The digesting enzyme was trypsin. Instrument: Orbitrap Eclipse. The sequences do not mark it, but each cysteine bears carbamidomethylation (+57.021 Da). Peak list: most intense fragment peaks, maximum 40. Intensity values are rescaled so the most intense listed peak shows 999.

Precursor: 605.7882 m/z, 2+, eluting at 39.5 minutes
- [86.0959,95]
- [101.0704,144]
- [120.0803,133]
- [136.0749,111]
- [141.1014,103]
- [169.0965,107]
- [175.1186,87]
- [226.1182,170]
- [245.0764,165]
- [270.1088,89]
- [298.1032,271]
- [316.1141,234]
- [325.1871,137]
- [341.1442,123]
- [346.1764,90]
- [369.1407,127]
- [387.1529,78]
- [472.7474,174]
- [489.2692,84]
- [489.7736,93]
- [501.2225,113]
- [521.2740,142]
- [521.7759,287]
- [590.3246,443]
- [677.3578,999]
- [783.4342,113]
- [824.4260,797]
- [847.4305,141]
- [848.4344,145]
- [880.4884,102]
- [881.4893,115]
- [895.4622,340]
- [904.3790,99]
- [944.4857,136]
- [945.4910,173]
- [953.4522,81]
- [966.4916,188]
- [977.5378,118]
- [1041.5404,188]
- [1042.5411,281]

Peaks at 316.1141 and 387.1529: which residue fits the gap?
Gap of 71.0388 observed, consistent with residue mass 71.0371 for alanine (A).

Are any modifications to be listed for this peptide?
No, there is none to report.

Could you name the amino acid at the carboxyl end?
Arginine [R].

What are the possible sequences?
EDAAFSGASSLR
Est. probability: 99%
Runners-up: none close

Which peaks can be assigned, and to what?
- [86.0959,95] [immonium L/I]
- [101.0704,144] [none]
- [120.0803,133] [immonium F]
- [136.0749,111] [none]
- [141.1014,103] [none]
- [169.0965,107] [none]
- [175.1186,87] [y1]
- [226.1182,170] [none]
- [245.0764,165] [b2]
- [270.1088,89] [none]
- [298.1032,271] [b3-H2O]
- [316.1141,234] [b3]
- [325.1871,137] [none]
- [341.1442,123] [none]
- [346.1764,90] [none]
- [369.1407,127] [b4-H2O]
- [387.1529,78] [b4]
- [472.7474,174] [none]
- [489.2692,84] [none]
- [489.7736,93] [none]
- [501.2225,113] [none]
- [521.2740,142] [none]
- [521.7759,287] [none]
- [590.3246,443] [y6]
- [677.3578,999] [y7]
- [783.4342,113] [none]
- [824.4260,797] [y8]
- [847.4305,141] [none]
- [848.4344,145] [none]
- [880.4884,102] [none]
- [881.4893,115] [none]
- [895.4622,340] [y9]
- [904.3790,99] [none]
- [944.4857,136] [none]
- [945.4910,173] [none]
- [953.4522,81] [none]
- [966.4916,188] [y10]
- [977.5378,118] [none]
- [1041.5404,188] [none]
- [1042.5411,281] [none]

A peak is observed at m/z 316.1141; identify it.
m/z 316.1141: b3, the first 3 residues (EDA), charge 1+.